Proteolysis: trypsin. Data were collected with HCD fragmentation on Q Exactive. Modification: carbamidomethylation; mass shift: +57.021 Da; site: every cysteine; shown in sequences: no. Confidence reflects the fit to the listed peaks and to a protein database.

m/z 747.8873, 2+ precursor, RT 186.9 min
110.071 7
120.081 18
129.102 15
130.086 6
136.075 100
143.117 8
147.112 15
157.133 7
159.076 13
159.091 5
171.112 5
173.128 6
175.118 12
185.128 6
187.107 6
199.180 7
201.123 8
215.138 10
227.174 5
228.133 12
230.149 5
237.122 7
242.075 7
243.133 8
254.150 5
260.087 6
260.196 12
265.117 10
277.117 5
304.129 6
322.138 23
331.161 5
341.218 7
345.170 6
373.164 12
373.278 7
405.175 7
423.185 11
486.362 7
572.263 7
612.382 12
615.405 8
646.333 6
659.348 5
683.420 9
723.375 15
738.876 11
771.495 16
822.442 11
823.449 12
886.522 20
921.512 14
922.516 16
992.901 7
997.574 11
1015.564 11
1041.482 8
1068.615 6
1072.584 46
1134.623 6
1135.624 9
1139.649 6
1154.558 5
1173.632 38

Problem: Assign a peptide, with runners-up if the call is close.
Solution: TGYTGEDGVELLLK
Confidence in the match: 99%

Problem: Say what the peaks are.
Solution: y1-H2O (129.10), y1-NH3 (130.09), Y immonium (136.08), y1 (147.11), b2 (159.08), int. LL-CO (199.18), int. EL-CO (215.14), int. LL (227.17), int. YT-CO (237.12), int. EL (243.13), y2 (260.20), int. YT (265.12), b3-H2O (304.13), b3 (322.14), y3 (373.28), b4-H2O (405.18), b4 (423.19), y4 (486.36), y5 (615.41), precursor-H2O++ (738.88), y7 (771.50), y8 (886.52), y9 (1015.56), y10 (1072.58), y11 (1173.63)

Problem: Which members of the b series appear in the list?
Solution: b2, b3 and b4.

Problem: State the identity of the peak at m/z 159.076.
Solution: m/z 159.076 is assigned as b2, that is, the first 2 residues (TG), charge 1+.